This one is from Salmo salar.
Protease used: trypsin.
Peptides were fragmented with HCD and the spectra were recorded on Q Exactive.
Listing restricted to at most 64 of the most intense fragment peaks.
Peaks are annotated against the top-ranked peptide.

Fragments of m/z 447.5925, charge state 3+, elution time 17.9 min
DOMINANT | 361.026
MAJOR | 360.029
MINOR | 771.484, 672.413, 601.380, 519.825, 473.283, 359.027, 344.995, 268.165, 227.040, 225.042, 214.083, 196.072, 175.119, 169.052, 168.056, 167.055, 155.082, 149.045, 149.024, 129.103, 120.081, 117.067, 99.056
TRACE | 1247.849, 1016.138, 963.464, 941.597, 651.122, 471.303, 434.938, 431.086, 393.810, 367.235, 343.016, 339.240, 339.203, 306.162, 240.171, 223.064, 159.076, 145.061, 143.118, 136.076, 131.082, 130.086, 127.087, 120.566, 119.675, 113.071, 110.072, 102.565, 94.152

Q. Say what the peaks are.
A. 175.119: y1, 473.283: y4, 601.380: y5, 672.413: y6, 771.484: y7, 941.597: y9, 471.303: y9^2, 519.825: y10^2, 145.061: b2, 214.083: b3-H2O, 117.067: a2, 268.165: int PGL, 339.203: int APGL, 367.235: int PGLV

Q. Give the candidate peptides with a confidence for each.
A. GSSAPGLVAKGQIR [high, 99%]

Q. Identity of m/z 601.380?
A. m/z 601.380 corresponds to y5, i.e. the last 5 residues (KGQIR), charge 1+.